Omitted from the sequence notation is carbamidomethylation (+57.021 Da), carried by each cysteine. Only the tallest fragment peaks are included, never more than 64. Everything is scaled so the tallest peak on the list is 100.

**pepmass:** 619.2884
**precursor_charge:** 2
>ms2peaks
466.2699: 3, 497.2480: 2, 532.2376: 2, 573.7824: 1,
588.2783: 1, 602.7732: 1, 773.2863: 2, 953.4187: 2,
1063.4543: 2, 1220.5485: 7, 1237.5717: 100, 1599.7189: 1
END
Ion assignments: 953.42 y7, 497.25 b4, 1063.45 b8, 532.24 b8++, 1237.57 precursor
Call: RQPDCDKYR (probable, 90%)
Modifications: only the fixed ones; Intensity explained: 86%; Cleavages seen: 3 of 8; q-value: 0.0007; Protein: Serine protease inhibitor Kazal-type 10 (Spink10, Q8CAC8); Residues: 108-116; Precursor neutral mass: 1236.562 Da

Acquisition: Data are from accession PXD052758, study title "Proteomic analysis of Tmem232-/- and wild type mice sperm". The biological material was derived from Mus musculus. Conditions of this sample: material: sperm from caudal epididymis; time: 8 weeks old; multiplexed genotypes: Tmem232 knockout and wild type. The digesting enzyme was trypsin. Acquisition instrument: timsTOF Pro. Fragment peaks have been charge-reduced to 1+ wherever their charge could be determined.